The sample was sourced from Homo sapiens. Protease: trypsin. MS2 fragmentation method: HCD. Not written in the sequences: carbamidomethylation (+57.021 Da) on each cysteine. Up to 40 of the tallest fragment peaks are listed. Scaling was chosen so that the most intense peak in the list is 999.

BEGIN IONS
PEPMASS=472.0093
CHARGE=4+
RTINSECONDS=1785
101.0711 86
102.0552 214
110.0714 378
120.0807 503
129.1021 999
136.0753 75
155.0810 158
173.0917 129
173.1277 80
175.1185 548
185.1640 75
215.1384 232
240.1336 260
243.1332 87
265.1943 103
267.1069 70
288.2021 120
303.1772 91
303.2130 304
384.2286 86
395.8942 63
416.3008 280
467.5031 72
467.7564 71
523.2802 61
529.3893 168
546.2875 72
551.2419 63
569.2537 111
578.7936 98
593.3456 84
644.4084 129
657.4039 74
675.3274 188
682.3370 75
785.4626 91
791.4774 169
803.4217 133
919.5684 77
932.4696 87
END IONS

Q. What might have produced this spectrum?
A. {"EAEKELHEKFDLLKR": "confident"}

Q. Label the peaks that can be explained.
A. 102.06 = a1; 110.07 = immonium H; 120.08 = immonium F; 173.09 = a2; 175.12 = y1; 215.14 = EL-28 internal; 243.13 = EL internal; 265.19 = y4^2; 267.11 = HE internal; 303.21 = y2; 395.89 = y9^3; 416.30 = y3; 467.50 = prec-18^4; 467.76 = prec-17^4; 529.39 = y4; 569.25 = b5-18; 593.35 = y9^2; 644.41 = y5; 682.34 = b6-18; 791.48 = y6; 919.57 = y7